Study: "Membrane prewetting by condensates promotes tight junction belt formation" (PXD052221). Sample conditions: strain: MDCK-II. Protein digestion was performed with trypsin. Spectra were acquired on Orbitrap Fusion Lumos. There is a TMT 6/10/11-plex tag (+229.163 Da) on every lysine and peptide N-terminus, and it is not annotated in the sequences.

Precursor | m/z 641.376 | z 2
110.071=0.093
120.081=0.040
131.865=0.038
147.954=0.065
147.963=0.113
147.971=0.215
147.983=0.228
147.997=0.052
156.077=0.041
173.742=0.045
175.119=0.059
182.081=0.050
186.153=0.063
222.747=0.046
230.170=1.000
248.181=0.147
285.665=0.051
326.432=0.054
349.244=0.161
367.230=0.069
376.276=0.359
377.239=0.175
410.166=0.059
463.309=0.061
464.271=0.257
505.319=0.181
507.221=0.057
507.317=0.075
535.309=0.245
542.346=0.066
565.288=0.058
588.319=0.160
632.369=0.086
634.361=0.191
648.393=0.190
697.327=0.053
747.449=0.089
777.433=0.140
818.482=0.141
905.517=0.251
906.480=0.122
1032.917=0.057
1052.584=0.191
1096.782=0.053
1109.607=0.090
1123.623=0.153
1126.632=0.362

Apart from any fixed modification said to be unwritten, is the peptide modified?
No.

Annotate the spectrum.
{"Imm-F": 120.081, "cleaved tag": 230.170, "a1": 349.244, "y1": 376.276, "b1": 377.239, "b2": 464.271, "y2": 505.319, "a3": 507.317, "b3": 535.309, "p-H2O 2+": 632.369, "y3": 634.361, "b4": 648.393, "y4": 747.449, "b5": 777.433, "y5": 818.482, "y6": 905.517, "b6": 906.480}

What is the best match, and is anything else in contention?
FSALEEK, near certain